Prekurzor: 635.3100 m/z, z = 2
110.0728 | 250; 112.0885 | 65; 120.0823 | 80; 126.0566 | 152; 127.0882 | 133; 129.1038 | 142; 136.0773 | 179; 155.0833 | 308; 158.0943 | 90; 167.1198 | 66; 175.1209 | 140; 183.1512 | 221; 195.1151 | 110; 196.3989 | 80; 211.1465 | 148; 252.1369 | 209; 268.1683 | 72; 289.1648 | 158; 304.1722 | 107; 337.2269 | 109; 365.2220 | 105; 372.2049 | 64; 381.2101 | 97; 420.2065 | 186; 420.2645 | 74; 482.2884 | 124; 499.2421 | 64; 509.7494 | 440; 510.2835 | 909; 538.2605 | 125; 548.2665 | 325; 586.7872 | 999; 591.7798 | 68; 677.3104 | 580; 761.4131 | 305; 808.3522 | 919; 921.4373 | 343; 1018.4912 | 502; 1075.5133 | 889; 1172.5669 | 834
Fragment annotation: imm(R-NH3) 112.0885 | internal PG-CO 127.0882 | internal PG 155.0833 | y1-NH3 158.0943 | a2 167.1198 | y1 175.1209 | internal PL-CO 183.1512 | b2 195.1151 | internal PL 211.1465 | b3 252.1369 | internal GPL 268.1683 | y3 289.1648 | internal PGPL 365.2220 | y4 420.2065 | y9++ 509.7494 | y10++ 538.2605 | y5 548.2665 | y11++ 586.7872 | y6 677.3104 | y7 808.3522 | y8 921.4373 | y9 1018.4912 | y10 1075.5133 | y11 1172.5669
Candidates, best first:
* PPGPLMEQMGGR | 99%
PTMs: none
Molecular formula: C53H88N16O16S2
Monoisotopic mass: 1268.6006 Da
Precursor mass error: +3.8 ppm
Matched intensity: 74%
Bonds covered: 10 of 11
Protein: RNA-binding protein EWS (EWSR1, Q01844)
Taxon: Homo sapiens

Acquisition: The sample was obtained from Homo sapiens. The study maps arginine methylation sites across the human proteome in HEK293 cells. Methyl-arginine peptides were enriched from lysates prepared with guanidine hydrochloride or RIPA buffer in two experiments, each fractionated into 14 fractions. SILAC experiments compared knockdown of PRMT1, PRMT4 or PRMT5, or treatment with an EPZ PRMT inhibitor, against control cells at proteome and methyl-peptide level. HEK293 cells lysed in guanidine hydrochloride or RIPA buffer, digested, methyl-arginine peptides immunoenriched (including monomethyl-arginine), fractionated into 14 fractions; SILAC for knockdown/inhibitor experiments; nano-UPLC on Q Exactive. The sample: strain: HEK293; material: cells; fraction: 04. Note that fragmentation was by HCD.